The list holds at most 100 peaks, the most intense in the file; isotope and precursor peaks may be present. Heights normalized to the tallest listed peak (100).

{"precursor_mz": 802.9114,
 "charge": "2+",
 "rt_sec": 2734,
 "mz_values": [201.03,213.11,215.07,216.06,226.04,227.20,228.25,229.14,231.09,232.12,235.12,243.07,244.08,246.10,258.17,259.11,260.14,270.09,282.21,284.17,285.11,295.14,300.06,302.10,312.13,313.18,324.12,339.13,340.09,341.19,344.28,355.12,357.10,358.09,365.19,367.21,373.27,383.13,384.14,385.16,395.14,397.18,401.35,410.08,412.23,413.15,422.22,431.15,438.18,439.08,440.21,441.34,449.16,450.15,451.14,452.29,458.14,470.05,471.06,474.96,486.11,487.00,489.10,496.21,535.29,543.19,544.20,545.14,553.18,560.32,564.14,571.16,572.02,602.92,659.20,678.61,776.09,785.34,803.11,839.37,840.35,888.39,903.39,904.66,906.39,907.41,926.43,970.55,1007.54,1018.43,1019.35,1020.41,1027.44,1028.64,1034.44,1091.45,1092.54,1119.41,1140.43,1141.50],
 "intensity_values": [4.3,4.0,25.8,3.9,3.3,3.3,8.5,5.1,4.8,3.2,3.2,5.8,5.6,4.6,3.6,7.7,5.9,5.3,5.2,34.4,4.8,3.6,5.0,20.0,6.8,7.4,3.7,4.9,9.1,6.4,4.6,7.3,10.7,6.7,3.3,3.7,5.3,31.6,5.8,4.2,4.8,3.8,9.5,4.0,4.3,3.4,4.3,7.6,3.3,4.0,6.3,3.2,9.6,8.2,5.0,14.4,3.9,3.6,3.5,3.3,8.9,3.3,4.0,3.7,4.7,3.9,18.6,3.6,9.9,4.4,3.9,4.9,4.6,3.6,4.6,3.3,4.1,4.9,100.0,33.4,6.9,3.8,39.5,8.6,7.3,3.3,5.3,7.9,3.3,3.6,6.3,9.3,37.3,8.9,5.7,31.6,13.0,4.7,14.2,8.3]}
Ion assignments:
- y2, 246.10
- y4, 431.15
- y5, 544.20
- y6, 659.20
- y8, 903.39
- y8^2, 452.29
- y9, 1034.44
- y10, 1091.45
- y11^2, 602.92
- b2, 215.07
- b3, 302.10
- y3-NH3, 357.10
- b3-H2O, 284.17
- b4-H2O, 383.13
- b5-H2O, 496.21
- b6-H2O, 553.18
- b4-H2O M+1, 384.14
- y5 M+1, 545.14
- y10 M+1, 1092.54
Candidate: TISVIGMPM(+15.99)DLGQAR
Assignment confidence: high
Alternative assignments: nothing close
PTMs: oxidation on M9; Chemical formula: C67H117N19O22S2; Calculated mass: 1603.8062 Da; Mass error: +1.3 ppm; Intensity explained: 33%; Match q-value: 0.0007; Precursor neutral mass: 1603.808 Da; Order not fixed by the main ion series: T1-I2, P8-M9, G12-Q13, A14-R15

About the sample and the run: Species of origin: Bacillus subtilis subsp. subtilis NCIB 3610 = ATCC 6051 = DSM 10. Sample details: strain: NCIB 3610; material: pellicle biofilm cells; time: 28 h. Proteolytic enzyme: trypsin. The experiment used HCD for fragmentation. The fragment scans are low resolution (about ±0.5 m/z).